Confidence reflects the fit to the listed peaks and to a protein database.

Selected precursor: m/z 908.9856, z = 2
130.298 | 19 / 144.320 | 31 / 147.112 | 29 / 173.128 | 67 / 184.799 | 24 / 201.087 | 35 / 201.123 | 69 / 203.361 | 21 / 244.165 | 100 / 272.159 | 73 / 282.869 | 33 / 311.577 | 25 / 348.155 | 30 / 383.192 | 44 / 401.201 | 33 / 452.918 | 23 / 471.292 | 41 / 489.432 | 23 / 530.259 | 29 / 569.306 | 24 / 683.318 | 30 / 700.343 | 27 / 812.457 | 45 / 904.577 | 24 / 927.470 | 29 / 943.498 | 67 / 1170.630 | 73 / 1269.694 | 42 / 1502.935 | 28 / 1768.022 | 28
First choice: SLAEFVNIMNNLNLPK
Estimated confidence: 99%
Theoretical neutral mass: 1815.9553 Da | Intensity explained: 67% | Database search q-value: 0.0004 | Organism: Sparus aurata
Ion assignments:
147.112	y1
244.165	y2
471.292	y4
812.457	y7
943.498	y8
1170.630	y10
1269.694	y11
201.123	b2
272.159	b3
401.201	b4
383.192	b4-H2O
530.259	b5-H2O
173.128	a2
201.087	internal-AE
348.155	internal-AEF

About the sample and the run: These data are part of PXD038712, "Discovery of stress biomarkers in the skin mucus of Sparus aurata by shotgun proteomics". The specimen is from Sparus aurata. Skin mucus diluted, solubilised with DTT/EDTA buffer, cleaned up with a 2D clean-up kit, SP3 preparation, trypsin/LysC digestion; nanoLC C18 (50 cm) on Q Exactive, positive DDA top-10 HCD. Sample details: material: skin mucus; treatment: hypoxia. The protease here was trypsin. The mass spectrometer used for acquisition was Q Exactive.